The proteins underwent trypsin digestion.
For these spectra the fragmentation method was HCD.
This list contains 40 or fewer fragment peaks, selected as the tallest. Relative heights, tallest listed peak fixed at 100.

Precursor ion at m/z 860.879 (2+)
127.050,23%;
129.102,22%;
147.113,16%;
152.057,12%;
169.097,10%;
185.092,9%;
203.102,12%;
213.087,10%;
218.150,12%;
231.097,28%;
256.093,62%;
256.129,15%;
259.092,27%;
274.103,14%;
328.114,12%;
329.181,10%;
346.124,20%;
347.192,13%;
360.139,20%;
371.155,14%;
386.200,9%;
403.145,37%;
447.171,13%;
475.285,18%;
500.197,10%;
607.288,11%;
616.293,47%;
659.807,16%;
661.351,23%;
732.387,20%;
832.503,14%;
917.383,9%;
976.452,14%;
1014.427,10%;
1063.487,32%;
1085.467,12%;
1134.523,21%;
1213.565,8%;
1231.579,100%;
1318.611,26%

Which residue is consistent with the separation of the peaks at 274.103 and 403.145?
They sit 129.042 apart, and that matches glutamate (E) (residue mass 129.043).

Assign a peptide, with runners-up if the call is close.
- [Carbamyl]-TEESPASDEAGEKEAK | 0.99

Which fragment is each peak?
147.113	y1
218.150	y2
347.192	y3
475.285	y4
661.351	y6
732.387	y7
976.452	y9
1063.487	y10
1134.523	y11
1231.579	y12
616.293	y12++
1318.611	y13
659.807	y13++
274.103	b2
403.145	b3
129.102	y1-H2O
329.181	y3-H2O
1213.565	y12-H2O
607.288	y12-H2O++
256.093	b2-H2O
169.097	internal PA
185.092	internal SP
231.097	internal EE-CO
256.129	internal SPA
259.092	internal EE
328.114	internal EES-H2O
346.124	internal EES
371.155	internal PASD
386.200	internal AGEK
500.197	internal PASDE